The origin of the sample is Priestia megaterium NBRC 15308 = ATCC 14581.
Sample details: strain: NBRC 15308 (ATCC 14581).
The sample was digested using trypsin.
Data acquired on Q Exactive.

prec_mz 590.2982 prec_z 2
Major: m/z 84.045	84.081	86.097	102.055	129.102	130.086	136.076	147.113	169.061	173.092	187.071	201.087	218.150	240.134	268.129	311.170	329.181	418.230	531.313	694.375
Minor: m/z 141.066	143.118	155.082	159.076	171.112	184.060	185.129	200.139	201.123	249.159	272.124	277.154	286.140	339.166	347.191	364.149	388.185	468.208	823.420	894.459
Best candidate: EGVAEYLAEAK, probability 0.99
Theoretical neutral mass: 1178.5819 Da
Mass error: -0.1 ppm
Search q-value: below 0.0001
Peaks accounted for: 84.045 imm(E-H2O), 84.081 imm(K-NH3), 86.097 imm(L/I), 102.055 a1, 129.102 y1-H2O, 130.086 y1-NH3, 136.076 imm(Y), 143.118 internal-VA-CO, 147.113 y1, 159.076 a2, 169.061 b2-H2O, 171.112 internal-VA, 173.092 internal-AE-CO, 185.129 internal-LA, 187.071 b2, 200.139 y2-H2O, 201.087 internal-AE, 201.123 y2-NH3, 218.150 y2, 249.159 internal-YL-CO, 268.129 b3-H2O, 272.124 internal-AEA, 277.154 internal-YL, 286.140 b3, 329.181 y3-H2O, 339.166 b4-H2O, 347.191 y3, 364.149 internal-AEY, 418.230 y4, 468.208 b5-H2O, 531.313 y5, 694.375 y6, 823.420 y7, 894.459 y8